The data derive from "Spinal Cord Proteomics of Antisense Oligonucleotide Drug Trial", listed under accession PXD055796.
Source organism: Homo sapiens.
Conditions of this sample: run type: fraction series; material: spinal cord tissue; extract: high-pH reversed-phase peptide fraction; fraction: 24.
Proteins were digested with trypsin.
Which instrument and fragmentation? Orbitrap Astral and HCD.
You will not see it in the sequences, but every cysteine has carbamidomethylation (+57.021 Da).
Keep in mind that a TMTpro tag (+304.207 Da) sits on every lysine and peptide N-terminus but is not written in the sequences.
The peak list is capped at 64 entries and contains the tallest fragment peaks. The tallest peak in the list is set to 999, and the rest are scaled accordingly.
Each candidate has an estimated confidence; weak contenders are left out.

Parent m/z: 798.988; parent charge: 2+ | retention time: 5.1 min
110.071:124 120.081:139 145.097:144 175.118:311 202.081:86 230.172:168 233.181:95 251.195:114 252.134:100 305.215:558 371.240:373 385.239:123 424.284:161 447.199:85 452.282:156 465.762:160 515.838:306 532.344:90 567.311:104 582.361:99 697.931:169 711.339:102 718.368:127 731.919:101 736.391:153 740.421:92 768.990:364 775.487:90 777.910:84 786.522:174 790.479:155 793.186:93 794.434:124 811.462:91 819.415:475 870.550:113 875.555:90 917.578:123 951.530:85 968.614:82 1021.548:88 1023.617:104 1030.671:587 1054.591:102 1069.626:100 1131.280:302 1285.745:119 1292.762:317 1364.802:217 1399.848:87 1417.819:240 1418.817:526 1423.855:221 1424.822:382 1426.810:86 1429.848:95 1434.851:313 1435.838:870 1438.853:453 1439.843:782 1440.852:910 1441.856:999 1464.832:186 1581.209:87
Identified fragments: 175.118 y1 +R, 371.240 y3 +PV, 917.578 y5 +NK, 1030.671 y6 +L, 515.838 y6++, 452.282 b1 +F, 567.311 b2 +D, 794.434 b4 +LN, 786.522 y4-NH3, 424.284 a1, 790.479 precursor-NH3++, 120.081 imm F, 305.215 cleaved tag
Peptide candidates: {"FDLNKPVR": 0.99}
Mods: only the fixed ones
Elemental formula: C61[13C]14H123N15[15N]4O18
Calculated mass: 1595.9645 Da
Matched intensity: 22%
Backbone bonds with an ion: 6 of 7
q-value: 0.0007
Protein match: Rabankyrin-5 (ANKFY1, Q9P2R3)
Location: 1147-1154
Species: Homo sapiens
Order not shown by the fragments: P6-V7